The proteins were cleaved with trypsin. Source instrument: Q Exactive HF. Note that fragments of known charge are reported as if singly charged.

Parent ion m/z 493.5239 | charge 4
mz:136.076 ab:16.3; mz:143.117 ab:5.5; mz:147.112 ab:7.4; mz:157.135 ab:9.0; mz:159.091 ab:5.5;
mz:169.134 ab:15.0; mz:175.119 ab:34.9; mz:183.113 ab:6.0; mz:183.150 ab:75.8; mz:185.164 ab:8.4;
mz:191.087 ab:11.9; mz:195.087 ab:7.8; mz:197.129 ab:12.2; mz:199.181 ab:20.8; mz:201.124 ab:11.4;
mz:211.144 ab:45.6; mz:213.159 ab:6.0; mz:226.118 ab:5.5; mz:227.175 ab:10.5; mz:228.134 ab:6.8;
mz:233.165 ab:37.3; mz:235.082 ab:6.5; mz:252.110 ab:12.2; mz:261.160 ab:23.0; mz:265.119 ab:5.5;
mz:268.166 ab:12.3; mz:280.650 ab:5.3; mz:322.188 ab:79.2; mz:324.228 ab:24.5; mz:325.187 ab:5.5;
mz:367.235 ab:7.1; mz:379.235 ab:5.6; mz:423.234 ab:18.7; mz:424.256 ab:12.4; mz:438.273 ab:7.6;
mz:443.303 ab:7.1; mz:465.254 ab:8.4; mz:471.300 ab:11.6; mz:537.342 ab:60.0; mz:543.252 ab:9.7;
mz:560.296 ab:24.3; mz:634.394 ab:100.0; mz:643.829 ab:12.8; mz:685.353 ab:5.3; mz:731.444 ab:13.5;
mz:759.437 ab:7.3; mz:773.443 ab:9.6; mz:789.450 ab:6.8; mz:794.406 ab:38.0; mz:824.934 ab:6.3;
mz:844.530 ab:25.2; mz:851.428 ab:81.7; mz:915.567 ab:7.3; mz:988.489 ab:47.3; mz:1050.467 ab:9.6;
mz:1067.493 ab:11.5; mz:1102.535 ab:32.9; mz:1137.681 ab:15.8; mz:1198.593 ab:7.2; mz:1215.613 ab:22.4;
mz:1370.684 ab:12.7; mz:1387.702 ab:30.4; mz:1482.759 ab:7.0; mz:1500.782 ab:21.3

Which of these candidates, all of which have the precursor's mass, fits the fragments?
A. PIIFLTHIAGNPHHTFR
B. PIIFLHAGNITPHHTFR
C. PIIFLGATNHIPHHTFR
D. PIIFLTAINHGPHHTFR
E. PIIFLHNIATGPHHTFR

Answer: D (PIIFLTAINHGPHHTFR). The matched b and y ions number 12 for A, 11 for B, 11 for C, 16 for D and 12 for E.

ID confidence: 0.99
Peak annotations: {"175.119": "y1", "322.188": "y2", "423.234": "y3", "560.296": "y4", "280.650": "y4++", "794.406": "y6", "851.428": "y7", "988.489": "y8", "1102.535": "y9", "1215.613": "y10", "643.829": "y11++", "1387.702": "y12", "1500.782": "y13", "211.144": "b2", "324.228": "b3", "471.300": "b4", "543.252": "y9-NH3++", "1198.593": "y10-NH3", "1370.684": "y12-NH3", "685.353": "y12-H2O++", "1482.759": "y13-H2O", "183.150": "a2", "443.303": "a4", "195.087": "internal-HG", "199.181": "internal-II-CO", "227.175": "internal-II", "228.134": "internal-IN", "233.165": "internal-IF-CO", "252.110": "internal-NH", "261.160": "internal-IF"}